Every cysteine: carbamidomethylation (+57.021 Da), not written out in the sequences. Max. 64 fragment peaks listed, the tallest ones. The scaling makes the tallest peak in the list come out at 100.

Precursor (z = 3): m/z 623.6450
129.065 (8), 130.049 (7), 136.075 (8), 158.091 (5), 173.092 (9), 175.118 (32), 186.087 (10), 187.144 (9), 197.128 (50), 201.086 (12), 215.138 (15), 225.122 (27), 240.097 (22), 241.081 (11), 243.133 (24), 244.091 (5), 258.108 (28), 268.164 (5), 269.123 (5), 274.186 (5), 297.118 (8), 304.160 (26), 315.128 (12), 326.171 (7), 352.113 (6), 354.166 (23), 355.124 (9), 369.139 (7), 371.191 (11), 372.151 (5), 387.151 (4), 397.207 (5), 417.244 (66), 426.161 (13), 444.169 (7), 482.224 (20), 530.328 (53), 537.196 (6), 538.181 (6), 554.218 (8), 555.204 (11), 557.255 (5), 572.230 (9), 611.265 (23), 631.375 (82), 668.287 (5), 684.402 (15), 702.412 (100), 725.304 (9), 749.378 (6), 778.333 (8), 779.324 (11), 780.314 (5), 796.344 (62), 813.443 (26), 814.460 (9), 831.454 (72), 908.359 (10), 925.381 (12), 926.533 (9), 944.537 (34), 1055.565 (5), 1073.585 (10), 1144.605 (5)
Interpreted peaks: 175.118 y1 +R, 304.160 y2 +E, 417.244 y3 +L, 530.328 y4 +L, 631.375 y5 +T, 702.412 y6 +A, 831.454 y7 +E, 944.537 y8 +L, 1073.585 y9 +E, 225.122 b2 +(-17.03)-QL, 354.166 b3 +E, 482.224 b4 +Q, 611.265 b5 +E, 725.304 b6 +N, 796.344 b7 +A, 925.381 b8 +E, 158.091 y1-17, 684.402 y6-18, 813.443 y7-18, 926.533 y8-18, 1055.565 y9-18, 749.378 y13-18^2, 778.333 b7-18, 779.324 b7-17, 908.359 b8-17, 197.128 a2, 326.171 a3, 173.092 internal AT, 186.087 internal NA, 187.144 internal TL-28, 201.086 internal AE, 215.138 internal TL, 240.097 internal EQ-18, 243.133 internal LE, 244.091 internal EN, 258.108 internal EQ, 297.118 internal ENA-18, 315.128 internal ENA, 369.139 internal EQE-18, 371.191 internal LEQ, 372.151 internal QEN, 387.151 internal EQE, 444.169 internal ENAE
First choice: (-17.03)-QLEQENAELEATLLER
Probability: 99%
Close rivals: n/a
Elemental formula: C79H129N21O31
Calculated mass: 1867.9163 Da
Explained intensity: 87%
Cleavages seen: 14 of 15
Protein match: Keratin, type I cuticular Ha8 (KRT38, O76015)
Position in protein: 124-139

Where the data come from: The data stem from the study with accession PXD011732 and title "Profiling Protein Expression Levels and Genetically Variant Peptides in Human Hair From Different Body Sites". Sample: Homo sapiens. Protease used: trypsin. Instrument used: Q Exactive. Fragmentation used: HCD.